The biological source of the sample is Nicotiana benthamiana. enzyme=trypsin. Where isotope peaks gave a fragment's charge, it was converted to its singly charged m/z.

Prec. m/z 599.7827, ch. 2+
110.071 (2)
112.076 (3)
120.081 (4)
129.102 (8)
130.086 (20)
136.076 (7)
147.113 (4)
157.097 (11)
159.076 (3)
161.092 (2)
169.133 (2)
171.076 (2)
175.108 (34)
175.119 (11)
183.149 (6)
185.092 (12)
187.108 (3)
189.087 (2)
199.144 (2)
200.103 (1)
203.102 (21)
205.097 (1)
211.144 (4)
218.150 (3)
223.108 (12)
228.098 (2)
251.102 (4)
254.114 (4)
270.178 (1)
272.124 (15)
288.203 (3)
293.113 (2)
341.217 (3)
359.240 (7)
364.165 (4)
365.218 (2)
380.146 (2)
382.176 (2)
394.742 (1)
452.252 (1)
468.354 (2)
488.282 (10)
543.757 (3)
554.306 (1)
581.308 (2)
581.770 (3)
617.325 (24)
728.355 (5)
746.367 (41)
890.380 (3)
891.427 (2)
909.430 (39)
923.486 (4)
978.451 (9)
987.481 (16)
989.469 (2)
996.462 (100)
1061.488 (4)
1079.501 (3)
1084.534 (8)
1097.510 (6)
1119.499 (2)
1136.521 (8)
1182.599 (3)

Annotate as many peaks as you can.
175.119,y_1
288.203,y_2
359.240,y_3
488.282,y_4
617.325,y_5
746.367,y_6
909.430,y_7
996.462,y_8
1097.510,y_9
203.102,b_2
728.355,y_6-H2O
891.427,y_7-H2O
978.451,y_8-H2O
1079.501,y_9-H2O
185.092,b_2-H2O
272.124,b_3-H2O
175.108,a_2
161.092,int TS-CO
171.076,int TS-H2O
189.087,int TS
223.108,int SY-CO
251.102,int SY
293.113,int YE
380.146,int SYE
136.076,Y immonium

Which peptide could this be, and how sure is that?
TTSYEEEALR [confident]

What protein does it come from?
Nitric oxide synthase-interacting protein (LOC104244636, A0A1U7Y8Z5, Nicotiana sylvestris), residues 142 to 151 (shared; other genes: 1).